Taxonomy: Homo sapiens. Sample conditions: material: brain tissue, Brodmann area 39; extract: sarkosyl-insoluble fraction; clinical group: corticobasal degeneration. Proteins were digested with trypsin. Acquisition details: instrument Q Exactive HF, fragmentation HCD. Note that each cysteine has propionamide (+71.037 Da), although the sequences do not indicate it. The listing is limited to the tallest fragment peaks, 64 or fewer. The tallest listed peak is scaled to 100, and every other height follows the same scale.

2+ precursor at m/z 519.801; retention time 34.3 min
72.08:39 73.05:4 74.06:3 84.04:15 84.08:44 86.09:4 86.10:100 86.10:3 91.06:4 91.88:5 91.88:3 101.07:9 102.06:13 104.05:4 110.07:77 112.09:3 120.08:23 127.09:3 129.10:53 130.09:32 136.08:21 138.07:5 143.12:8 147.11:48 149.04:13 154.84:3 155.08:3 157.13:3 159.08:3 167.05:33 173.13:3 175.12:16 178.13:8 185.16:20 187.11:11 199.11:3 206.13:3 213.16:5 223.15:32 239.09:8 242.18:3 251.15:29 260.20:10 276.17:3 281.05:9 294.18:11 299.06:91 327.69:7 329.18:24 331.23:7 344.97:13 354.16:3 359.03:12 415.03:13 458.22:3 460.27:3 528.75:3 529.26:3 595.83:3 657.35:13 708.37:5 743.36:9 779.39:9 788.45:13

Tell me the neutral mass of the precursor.
That works out to 1037.587 Da: (m/z − 1.00728) × 2.

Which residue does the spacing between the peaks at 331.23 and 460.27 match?
The separation is 129.04, consistent with glutamate (E) at residue mass 129.04.

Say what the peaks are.
mz,ion
84.04,immonium E-H2O
84.08,immonium K-NH3
86.10,immonium L/I
101.07,immonium Q
102.06,immonium E
110.07,immonium H
129.10,y(1)-H2O
130.09,y(1)-NH3
147.11,y(1)
223.15,a(2)
242.18,y(2)-H2O
251.15,b(2)
260.20,y(2)
329.18,LSQ internal
331.23,y(3)
458.22,SQLE internal
460.27,y(4)
708.37,b(6)
779.39,b(7)
788.45,y(7)

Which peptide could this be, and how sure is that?
HLSQLEAIK (prob. 99%)